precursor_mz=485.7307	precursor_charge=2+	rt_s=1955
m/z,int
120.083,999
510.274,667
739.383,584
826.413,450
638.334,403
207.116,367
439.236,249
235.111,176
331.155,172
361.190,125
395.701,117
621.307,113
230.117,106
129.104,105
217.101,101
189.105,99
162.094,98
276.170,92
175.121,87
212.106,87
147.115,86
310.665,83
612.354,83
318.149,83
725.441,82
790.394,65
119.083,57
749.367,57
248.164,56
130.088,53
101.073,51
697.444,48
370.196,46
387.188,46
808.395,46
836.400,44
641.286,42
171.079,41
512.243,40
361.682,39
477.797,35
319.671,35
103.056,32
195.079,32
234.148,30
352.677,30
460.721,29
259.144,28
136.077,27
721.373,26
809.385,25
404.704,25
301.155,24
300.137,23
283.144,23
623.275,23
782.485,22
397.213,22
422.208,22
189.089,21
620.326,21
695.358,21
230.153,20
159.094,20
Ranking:
1. ESLEDYSK: fairly confident, 90%
PTMs: none; Chemical formula: C41H63N9O18; Theoretical neutral mass: 969.4291 Da; Explained intensity: 6%; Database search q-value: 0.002; Source protein: Peptidoglycan hydrolase (RAK27_04775, A0AAW9K3L9); Residues whose order the peaks leave open: E1-L3
Fragment assignments:
y1+: 147.115
y2+: 234.148
y3+: 397.213
y4+: 512.243
y5+: 641.286
y1-H2O+: 129.104
y1-NH3+: 130.088
y5-H2O+: 623.275
a2+: 189.089
imm(Y): 136.077

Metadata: Sample conditions: material: bacterial cells; medium: meat simulation medium; time: exponential growth phase. Proteolysis was carried out with trypsin. The instrument in this experiment was Q Exactive HF-X; ions were fragmented by HCD.